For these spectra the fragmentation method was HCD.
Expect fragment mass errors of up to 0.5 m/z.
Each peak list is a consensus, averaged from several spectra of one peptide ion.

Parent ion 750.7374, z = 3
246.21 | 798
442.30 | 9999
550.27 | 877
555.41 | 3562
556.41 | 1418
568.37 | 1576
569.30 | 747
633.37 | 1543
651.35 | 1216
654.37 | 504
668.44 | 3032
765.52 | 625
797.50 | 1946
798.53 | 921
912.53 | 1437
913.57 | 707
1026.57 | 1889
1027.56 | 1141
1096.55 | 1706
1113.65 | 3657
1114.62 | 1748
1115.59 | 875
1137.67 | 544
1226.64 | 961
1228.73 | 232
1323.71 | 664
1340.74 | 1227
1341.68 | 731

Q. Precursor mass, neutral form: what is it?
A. Applying (m/z − 1.00728) × 3 yields 2249.190 Da.

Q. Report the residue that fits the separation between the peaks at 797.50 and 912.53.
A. The distance between the peaks is 115.03, which fits the residue mass of aspartate (D), 115.03.

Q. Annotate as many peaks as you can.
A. y2 +AR = 246.21; y4 +PV = 442.30; y5 +L = 555.41; y6 +L = 668.44; y7 +E = 797.50; y8 +D = 912.53; y9 +N = 1026.57; y10 +S = 1113.65; y11 +L = 1226.64; y12 +N = 1340.74; b5 = 568.37; b10 = 1137.67; y10-NH3 = 1096.55; y12-NH3 = 1323.71; b5-H2O = 550.27; b6-H2O = 651.35; b7-NH3 = 765.52; y5 isotope = 556.41; y7 isotope = 798.53; y8 isotope = 913.57; y9 isotope = 1027.56; y10 isotope = 1114.62; y12 isotope = 1341.68

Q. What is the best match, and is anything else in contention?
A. Q(pyro)ELLTTLQNLSNDELLPVAR
Chance of being right: 99%

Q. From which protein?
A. Phosphoenolpyruvate carboxylase (ppc, P00864), residues 54 to 73.

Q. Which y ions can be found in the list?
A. y2, y4, y5, y6, y7, y8, y9, y10, y11 and y12.

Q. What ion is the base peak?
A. Ion y4 is the peak at m/z 442.30: the last 4 residues (PVAR), charge 1+.

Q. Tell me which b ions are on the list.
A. b5 and b10.